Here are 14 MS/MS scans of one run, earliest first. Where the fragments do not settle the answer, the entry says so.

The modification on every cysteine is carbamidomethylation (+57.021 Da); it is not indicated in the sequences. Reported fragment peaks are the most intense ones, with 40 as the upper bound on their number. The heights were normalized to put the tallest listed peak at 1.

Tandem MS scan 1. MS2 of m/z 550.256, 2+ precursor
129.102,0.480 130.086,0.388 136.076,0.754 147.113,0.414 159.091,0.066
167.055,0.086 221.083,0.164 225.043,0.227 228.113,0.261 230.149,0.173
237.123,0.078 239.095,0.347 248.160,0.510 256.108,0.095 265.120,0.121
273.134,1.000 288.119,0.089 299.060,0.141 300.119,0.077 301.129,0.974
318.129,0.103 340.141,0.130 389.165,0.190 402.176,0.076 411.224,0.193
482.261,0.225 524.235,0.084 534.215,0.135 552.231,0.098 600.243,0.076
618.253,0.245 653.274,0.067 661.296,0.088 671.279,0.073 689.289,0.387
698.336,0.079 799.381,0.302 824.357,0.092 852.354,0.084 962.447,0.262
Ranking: no peptide assigned
Observed mass: 1098.497 Da

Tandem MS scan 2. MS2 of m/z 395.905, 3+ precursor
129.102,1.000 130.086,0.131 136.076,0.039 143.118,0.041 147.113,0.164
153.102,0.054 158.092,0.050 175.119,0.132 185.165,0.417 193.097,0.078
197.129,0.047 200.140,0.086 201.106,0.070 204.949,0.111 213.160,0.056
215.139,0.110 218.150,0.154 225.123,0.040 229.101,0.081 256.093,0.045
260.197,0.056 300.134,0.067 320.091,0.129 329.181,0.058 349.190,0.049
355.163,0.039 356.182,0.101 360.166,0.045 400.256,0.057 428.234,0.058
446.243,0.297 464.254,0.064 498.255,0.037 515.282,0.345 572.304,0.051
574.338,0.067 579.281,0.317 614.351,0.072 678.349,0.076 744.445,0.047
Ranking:
#1 AKELGVK(+14.02)PMAK: 35%
#2 AKE(+14.02)LGVKPMAK: 15%
#3 AK(+14.02)ELGVKPMAK: 5%
Too few site-determining ions to place the modification firmly.
Observed mass: 1184.693 Da
What each peak is (top candidate):
- y1, 147.11
- y2, 218.15
- y3, 349.19
- y4, 446.24
- y7, 744.45
- b2, 200.14
- b3, 329.18
- y1-H2O, 129.10
- y1-NH3, 130.09
- y4-H2O, 428.23

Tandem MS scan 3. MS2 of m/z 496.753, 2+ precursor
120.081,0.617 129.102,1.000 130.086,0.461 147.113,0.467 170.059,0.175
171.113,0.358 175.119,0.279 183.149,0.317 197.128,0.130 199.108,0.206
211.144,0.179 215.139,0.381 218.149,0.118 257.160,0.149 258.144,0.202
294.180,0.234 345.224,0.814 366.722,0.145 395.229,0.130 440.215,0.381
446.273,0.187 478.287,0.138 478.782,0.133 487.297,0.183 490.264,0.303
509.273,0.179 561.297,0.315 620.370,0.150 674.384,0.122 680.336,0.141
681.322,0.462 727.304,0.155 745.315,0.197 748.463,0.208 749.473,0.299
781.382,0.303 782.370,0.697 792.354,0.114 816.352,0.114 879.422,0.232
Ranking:
#1 IPTGN(+0.98)NTFK: 90%
#2 IPTGNN(+0.98)TFK: 5%
Too few site-determining ions to place the modification firmly.
Modified residues: deamidation on N5
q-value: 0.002
Observed mass: 991.491 Da
Order taken from the database: G4-N5
What each peak is (top candidate):
- y1, 147.11
- y2, 294.18
- y3, 395.23
- y4, 509.27
- y6, 681.32
- y7, 782.37
- y8, 879.42
- y8^2, 440.22
- b2, 211.14
- y1-H2O, 129.10
- y1-NH3, 130.09
- a2, 183.15
- immonium F, 120.08

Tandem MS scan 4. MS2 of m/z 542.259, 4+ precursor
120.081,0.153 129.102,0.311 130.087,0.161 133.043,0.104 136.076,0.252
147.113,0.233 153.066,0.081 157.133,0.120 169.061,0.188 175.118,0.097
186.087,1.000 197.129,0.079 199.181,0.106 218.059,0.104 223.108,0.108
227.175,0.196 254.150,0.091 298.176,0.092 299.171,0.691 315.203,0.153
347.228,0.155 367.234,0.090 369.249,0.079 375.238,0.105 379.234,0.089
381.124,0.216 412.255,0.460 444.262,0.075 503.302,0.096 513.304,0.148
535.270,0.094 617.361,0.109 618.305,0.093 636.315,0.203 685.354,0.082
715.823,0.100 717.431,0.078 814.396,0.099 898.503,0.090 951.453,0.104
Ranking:
#1 KFVCTVCGYVHEGDTPPAK picked at isotope +1: 99%
Modified residues: only the fixed ones
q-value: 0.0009
Observed mass: 2165.007 Da (M+1 peak)
Order taken from the database: K1-V3, C7-V10, G13-D14, P17-A18
What each peak is:
- y1, 147.11
- y3, 315.20
- y4, 412.26
- y5, 513.30
- y7, 685.35
- y8, 814.40
- y9, 951.45
- y13^2, 715.82
- b3, 375.24
- b4, 535.27
- b5, 636.32
- y1-H2O, 129.10
- y1-NH3, 130.09
- y3-NH3, 298.18
- b5-H2O, 618.31
- internal CGY, 381.12
- immonium F, 120.08
- immonium C(cam), 133.04
- immonium Y, 136.08

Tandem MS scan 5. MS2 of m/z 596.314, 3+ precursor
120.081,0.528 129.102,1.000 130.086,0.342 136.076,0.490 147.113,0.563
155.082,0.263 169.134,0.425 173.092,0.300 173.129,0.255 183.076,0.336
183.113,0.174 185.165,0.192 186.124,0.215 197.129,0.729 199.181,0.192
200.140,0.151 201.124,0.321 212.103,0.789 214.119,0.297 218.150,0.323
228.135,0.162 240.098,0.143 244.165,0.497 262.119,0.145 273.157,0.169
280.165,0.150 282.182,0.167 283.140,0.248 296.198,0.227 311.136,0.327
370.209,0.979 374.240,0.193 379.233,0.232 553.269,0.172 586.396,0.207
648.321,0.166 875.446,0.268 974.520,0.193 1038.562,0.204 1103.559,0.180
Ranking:
#1 QEVNVIEVNIDEEKK picked at isotope +1: 90%
Modified residues: none
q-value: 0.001
Observed mass: 1785.920 Da (M+1 peak)
Order taken from the database: Q1-I6, N9-I10, D11-K14
What each peak is:
- y1, 147.11
- y5, 648.32
- y7, 875.45
- y8, 974.52
- y9, 1103.56
- y1-H2O, 129.10
- y1-NH3, 130.09
- b2-H2O, 240.10
- b5-NH3, 553.27

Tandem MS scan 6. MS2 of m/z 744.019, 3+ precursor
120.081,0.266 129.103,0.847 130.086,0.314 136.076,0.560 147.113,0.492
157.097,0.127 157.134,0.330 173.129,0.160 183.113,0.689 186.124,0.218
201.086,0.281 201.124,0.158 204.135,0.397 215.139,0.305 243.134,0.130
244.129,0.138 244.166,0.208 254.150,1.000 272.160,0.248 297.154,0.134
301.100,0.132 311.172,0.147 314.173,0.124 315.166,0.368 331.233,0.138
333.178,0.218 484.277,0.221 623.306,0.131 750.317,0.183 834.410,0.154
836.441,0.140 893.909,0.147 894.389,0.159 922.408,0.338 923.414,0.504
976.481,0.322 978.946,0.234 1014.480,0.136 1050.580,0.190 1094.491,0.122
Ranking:
#1 LSAIGYGEYRPVGDNSTDEGK picked at isotope +2: 90%
Modified residues: none
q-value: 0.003
Observed mass: 2229.035 Da (M+2 peak)
Order taken from the database: L1-S2, Y6-D14, N15-D18
What each peak is:
- y1, 147.11
- y2, 204.14
- y3, 333.18
- y7, 750.32
- y16^2, 893.91
- y17^2, 922.41
- y18^2, 978.95
- y19^2, 1014.48
- b2, 201.12
- b3, 272.16
- y1-H2O, 129.10
- y1-NH3, 130.09
- y2-H2O, 186.12
- y3-H2O, 315.17
- b2-H2O, 183.11
- b3-H2O, 254.15
- a2, 173.13
- a3, 244.17
- internal VG, 157.10
- immonium Y, 136.08

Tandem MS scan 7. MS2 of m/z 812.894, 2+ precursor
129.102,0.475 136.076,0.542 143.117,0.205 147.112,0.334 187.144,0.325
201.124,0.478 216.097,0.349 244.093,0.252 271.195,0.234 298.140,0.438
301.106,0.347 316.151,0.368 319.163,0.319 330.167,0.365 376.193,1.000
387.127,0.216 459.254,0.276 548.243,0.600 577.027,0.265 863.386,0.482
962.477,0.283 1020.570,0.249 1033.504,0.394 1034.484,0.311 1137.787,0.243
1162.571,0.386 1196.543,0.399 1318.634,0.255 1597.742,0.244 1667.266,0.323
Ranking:
#1 VTDIYAVTVDGN(+0.98)SNR: 95%
Modified residues: deamidation on N12
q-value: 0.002
Observed mass: 1623.773 Da
Order taken from the database: V1-T2, I4-V7, T8-D10, G11-N12, S13-R15
What each peak is:
- y3, 376.19
- y5, 548.24
- y8, 863.39
- b2, 201.12
- b3, 316.15
- b3-H2O, 298.14
- internal TDI, 330.17
- immonium Y, 136.08

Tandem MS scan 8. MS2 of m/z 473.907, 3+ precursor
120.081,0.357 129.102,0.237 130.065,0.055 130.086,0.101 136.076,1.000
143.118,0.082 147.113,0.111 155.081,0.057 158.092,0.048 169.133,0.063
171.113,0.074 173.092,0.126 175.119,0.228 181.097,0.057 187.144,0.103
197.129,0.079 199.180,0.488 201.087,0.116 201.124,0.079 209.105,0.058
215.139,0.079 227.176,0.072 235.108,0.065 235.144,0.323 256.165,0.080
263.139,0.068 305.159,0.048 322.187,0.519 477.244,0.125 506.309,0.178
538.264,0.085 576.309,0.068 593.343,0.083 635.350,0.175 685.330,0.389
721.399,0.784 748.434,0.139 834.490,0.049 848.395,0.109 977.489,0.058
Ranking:
#1 PTIMGYGPFHATK: 40%
Observed mass: 1418.699 Da
What each peak is:
- y1, 147.11
- y9, 977.49
- y1-H2O, 129.10
- y1-NH3, 130.09
- b2-H2O, 181.10
- a2, 171.11
- immonium F, 120.08
- immonium Y, 136.08

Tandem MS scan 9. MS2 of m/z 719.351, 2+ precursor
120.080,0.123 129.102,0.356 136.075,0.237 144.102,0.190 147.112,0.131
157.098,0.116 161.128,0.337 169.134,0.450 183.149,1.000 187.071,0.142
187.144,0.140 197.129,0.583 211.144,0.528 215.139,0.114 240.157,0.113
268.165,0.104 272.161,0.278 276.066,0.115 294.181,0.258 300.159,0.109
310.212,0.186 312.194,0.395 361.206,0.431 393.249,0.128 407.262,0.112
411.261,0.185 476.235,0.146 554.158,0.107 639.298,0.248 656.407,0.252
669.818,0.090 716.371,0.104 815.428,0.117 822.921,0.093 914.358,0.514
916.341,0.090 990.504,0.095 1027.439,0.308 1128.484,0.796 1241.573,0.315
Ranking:
#1 VPLTICDYDAE(+14.02)K: 90%
Modified residues: methylation on E11
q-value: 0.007
Observed mass: 1436.687 Da
Order taken from the database: C6-D7, A10-E11
What each peak is:
- y1, 147.11
- y3, 361.21
- y4, 476.24
- y5, 639.30
- y7, 914.36
- y8, 1027.44
- y9, 1128.48
- y10, 1241.57
- y11^2, 669.82
- b2, 197.13
- b3, 310.21
- b4, 411.26
- y1-H2O, 129.10
- y2-H2O, 272.16
- b4-H2O, 393.25
- a2, 169.13
- internal PL-CO, 183.15
- internal DA, 187.07
- internal LT-CO, 187.14
- internal PL, 211.14
- internal LT, 215.14
- internal CD, 276.07
- internal PLT-H2O, 294.18
- internal PLT, 312.19
- internal CDYD, 554.16
- immonium Y, 136.08

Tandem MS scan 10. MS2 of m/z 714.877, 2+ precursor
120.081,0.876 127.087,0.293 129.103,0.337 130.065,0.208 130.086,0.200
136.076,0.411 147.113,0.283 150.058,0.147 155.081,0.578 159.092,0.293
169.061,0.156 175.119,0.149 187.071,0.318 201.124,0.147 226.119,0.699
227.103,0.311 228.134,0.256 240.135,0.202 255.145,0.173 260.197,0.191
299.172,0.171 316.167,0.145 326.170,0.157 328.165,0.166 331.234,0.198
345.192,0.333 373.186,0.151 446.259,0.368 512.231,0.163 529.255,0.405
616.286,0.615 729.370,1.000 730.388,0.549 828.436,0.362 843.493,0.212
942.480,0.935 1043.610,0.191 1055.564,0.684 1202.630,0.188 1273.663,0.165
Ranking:
#1 GPAFLNVLSPCPR picked at isotope +1: 99%
Modified residues: only the fixed ones
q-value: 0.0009
Observed mass: 1427.739 Da (M+1 peak)
Order taken from the database: G1-P2, P10-P12
What each peak is:
- y1, 175.12
- y4, 529.26
- y5, 616.29
- y6, 729.37
- y7, 828.44
- y8, 942.48
- y9, 1055.56
- y10, 1202.63
- y11, 1273.66
- b2, 155.08
- b3, 226.12
- b4, 373.19
- y2-NH3, 255.15
- y4-NH3, 512.23
- a2, 127.09
- a4, 345.19
- internal LS, 201.12
- internal LN, 228.13
- internal PAF, 316.17
- immonium F, 120.08

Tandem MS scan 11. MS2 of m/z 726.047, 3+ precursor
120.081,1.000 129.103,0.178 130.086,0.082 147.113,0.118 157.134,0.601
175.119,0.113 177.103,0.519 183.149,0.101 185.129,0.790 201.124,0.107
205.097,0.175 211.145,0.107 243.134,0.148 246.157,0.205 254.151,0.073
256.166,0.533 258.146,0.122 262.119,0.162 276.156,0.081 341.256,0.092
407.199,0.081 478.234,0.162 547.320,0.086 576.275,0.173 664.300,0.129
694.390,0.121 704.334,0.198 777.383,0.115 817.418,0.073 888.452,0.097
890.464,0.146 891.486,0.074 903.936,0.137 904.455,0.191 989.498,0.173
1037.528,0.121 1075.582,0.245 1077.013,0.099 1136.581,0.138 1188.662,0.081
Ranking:
#1 IAAISASDEEIGKLIADAMEK picked at isotope +1: 99%
Modified residues: none
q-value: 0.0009
Observed mass: 2175.119 Da (M+1 peak)
Order taken from the database: I1-A2, S5-E10, G12-K13, A16-D17
What each peak is:
- y1, 147.11
- y2, 276.16
- y3, 407.20
- y4, 478.23
- y6, 664.30
- y7, 777.38
- y8, 890.46
- y10, 1075.58
- y11, 1188.66
- y17^2, 903.94
- b2, 185.13
- b3, 256.17
- y1-H2O, 129.10
- y1-NH3, 130.09
- y2-H2O, 258.15
- a2, 157.13
- internal IS, 201.12
- internal EI, 243.13

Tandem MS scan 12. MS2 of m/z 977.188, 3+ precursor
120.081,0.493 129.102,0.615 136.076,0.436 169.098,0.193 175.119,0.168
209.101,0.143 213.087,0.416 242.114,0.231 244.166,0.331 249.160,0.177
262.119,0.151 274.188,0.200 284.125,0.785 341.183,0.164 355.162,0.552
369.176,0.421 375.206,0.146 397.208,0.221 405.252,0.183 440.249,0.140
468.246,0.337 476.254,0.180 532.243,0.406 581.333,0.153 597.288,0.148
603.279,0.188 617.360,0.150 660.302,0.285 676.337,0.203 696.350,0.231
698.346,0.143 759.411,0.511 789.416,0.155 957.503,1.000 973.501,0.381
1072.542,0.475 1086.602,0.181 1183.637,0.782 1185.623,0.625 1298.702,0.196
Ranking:
#1 IKYPLADFNLTPDAAIIDPALAETMPK picked at isotope +1: 90%
Modified residues: none
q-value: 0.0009
Observed mass: 2928.542 Da (M+1 peak)
Order taken from the database: I1-Y3, P4-A15, P19-A20, A22-E23, P26-K27
What each peak is:
- y2, 244.17
- y3, 375.21
- y4, 476.25
- y6, 676.34
- y7, 789.42
- y9, 957.50
- y10, 1072.54
- y11, 1185.62
- y12, 1298.70
- b3, 405.25
- y1-H2O, 129.10
- internal PDA, 284.13
- internal PDAA, 355.16
- internal PLAD, 397.21
- internal PDAAI, 468.25
- internal PDAAII, 581.33
- immonium F, 120.08
- immonium Y, 136.08

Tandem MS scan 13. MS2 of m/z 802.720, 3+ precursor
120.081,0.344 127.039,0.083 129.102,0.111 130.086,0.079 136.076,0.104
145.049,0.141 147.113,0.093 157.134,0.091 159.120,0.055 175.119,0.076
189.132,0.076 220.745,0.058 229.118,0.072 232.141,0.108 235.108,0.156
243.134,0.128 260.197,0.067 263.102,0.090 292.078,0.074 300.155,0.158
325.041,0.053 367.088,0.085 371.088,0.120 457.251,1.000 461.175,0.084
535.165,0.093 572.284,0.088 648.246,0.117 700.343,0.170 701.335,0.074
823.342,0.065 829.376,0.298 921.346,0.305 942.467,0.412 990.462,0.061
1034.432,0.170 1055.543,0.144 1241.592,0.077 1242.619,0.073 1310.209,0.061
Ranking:
#1 M(+15.99)CDQISDAILDAILEQDPQGR picked at isotope +2: 90%
Modified residues: oxidation on M1
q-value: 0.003
Observed mass: 2405.138 Da (M+2 peak)
Order taken from the database: M1-L10, D11-A12, P18-Q19
What each peak is:
- y1, 175.12
- y2, 232.14
- y4, 457.25
- y5, 572.28
- y6, 700.34
- y7, 829.38
- y8, 942.47
- y9, 1055.54
- y11, 1241.59
- internal LD, 229.12
- internal LE, 243.13
- internal DAI, 300.16

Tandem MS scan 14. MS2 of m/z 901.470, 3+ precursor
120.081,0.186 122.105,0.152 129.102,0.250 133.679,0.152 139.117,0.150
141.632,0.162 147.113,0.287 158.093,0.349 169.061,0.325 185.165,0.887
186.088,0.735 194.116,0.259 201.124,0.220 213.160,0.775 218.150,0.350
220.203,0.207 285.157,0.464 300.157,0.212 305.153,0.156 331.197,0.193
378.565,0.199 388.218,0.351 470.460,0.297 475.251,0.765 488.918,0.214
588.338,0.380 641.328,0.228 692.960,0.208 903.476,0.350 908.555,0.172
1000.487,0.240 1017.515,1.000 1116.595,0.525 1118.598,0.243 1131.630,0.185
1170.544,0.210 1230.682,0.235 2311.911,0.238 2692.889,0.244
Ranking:
#1 NAVEAGVNVSLETGMLVNSEVISGPSK picked at isotope +1: 85%
Modified residues: none
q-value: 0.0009
Observed mass: 2701.388 Da (M+1 peak)
Order taken from the database: N1-A2, E4-V7, N8-L16, S19-V21, P25-S26
What each peak is:
- y1, 147.11
- y3, 331.20
- y4, 388.22
- y5, 475.25
- y6, 588.34
- y9, 903.48
- y10, 1017.52
- y11, 1116.60
- b2, 186.09
- b3, 285.16
- b7, 641.33
- y1-H2O, 129.10
- y10-NH3, 1000.49
- b2-NH3, 169.06
- a2, 158.09
- internal LV-CO, 185.17
- internal SL, 201.12
- internal LV, 213.16
- internal AVE, 300.16

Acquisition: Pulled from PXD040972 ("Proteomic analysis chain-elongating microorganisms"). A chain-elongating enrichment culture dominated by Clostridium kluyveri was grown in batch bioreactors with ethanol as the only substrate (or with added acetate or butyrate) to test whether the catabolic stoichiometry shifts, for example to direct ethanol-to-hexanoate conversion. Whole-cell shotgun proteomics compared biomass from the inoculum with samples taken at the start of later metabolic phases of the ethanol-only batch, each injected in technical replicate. Sample details: organism: Clostridium kluyveri-dominated enrichment culture; material: cell pellet; medium: mineral medium. Proteolytic enzyme: trypsin. For these measurements the instrument was Q Exactive and fragmentation was done by HCD.